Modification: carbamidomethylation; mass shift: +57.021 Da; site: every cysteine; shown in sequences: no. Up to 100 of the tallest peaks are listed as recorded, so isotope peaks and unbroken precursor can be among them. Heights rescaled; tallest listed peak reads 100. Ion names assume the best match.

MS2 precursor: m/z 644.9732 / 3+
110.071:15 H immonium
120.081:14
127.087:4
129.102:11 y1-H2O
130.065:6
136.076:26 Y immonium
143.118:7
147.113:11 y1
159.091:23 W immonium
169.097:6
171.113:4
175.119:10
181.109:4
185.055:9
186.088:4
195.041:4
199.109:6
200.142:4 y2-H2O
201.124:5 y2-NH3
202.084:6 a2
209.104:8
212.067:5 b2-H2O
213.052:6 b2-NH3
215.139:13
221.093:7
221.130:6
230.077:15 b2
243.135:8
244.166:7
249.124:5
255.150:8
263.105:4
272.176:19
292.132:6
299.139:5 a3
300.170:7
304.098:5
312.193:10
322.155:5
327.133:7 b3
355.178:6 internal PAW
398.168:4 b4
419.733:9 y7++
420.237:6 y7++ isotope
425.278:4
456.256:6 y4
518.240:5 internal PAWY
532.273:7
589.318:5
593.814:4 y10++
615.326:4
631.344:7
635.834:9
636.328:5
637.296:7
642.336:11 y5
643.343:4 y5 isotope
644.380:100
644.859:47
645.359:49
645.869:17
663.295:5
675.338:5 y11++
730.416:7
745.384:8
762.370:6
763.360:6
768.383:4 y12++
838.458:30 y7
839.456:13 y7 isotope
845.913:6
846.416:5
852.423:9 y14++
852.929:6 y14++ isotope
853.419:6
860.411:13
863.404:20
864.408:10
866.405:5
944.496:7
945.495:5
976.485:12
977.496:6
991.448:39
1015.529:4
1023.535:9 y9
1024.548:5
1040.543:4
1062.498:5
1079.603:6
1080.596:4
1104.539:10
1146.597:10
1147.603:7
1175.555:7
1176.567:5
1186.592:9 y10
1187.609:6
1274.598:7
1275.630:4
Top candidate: DNPAWYYGQPVWHTAK
Confidence in the match: firm
Mods: none
Monoisotopic mass: 1931.8955 Da
Bond coverage: 10 of 15
Order taken from the database: D1-N2, G8-Q9, P10-V11, H13-A15

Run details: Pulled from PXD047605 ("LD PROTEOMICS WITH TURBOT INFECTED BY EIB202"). The sample was sourced from Scophthalmus maximus. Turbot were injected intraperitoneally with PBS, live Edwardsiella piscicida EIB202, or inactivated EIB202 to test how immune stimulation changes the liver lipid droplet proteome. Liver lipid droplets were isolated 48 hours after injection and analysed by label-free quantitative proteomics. Sample details: material: liver lipid droplets; time: 48 hours post-injection; treatment: PBS injection (control). The protease used was trypsin. Mass spectrometer: Q Exactive HF. Fragmentation method: HCD.